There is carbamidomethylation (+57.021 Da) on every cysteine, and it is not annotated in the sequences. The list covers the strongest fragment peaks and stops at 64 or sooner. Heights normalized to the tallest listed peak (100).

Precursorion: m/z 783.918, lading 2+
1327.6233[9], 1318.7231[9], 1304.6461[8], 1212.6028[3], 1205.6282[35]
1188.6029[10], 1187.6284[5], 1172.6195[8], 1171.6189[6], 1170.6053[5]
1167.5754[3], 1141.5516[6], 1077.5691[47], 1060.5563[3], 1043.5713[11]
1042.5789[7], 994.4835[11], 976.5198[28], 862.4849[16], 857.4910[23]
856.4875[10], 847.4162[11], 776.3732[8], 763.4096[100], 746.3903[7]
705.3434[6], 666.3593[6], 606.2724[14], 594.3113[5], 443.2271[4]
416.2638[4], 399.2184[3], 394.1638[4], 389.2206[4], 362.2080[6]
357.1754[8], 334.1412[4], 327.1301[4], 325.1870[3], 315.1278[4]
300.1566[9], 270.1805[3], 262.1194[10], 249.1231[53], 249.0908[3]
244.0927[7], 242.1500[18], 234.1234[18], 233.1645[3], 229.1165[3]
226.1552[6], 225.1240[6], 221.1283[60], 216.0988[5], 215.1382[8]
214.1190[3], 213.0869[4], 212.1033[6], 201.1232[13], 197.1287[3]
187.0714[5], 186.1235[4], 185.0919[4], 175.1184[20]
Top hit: TFIQTNVPSYLQR
P(correct): 0.99
Elemental formula: C71H111N19O21
Monoisotopic mass: 1565.8202 Da
Share of listed intensity explained: 60%
Protein: Carboxypeptidase regulatory-like domain-containing protein (Rmet_1402, Q1LNJ1)
Fragment assignments:
mz,ion
175.12,y1
185.09,int(PS)
186.12,int(NV-28)
197.13,int(VP)
214.12,int(NV)
216.10,int(TN)
221.13,a2
249.12,b2
362.21,b3
389.22,int(FIQ)
416.26,y3
443.23,int(QTNV)
594.31,y10-18(2+)
666.36,y5
746.39,y6-17
763.41,y6
862.48,y7
976.52,y8
1060.56,y9-17
1077.57,y9
1187.63,y10-18
1188.60,y10-17
1205.63,y10
1318.72,y11
Likely also present: IQDAFFAAVGGTDEK [z=2] - b2 242.15, b3 357.18, y6 606.27, y7 705.34, y9 847.42, y10 994.48, y11 1141.55, y13 1327.62

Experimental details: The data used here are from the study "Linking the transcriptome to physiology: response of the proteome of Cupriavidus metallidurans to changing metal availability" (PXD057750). Species sampled: Cupriavidus metallidurans CH34. Sample conditions: medium: Tris-buffered mineral salt medium with sodium gluconate. Proteolysis: trypsin. MS/MS on Orbitrap Exploris 480, fragmentation by HCD.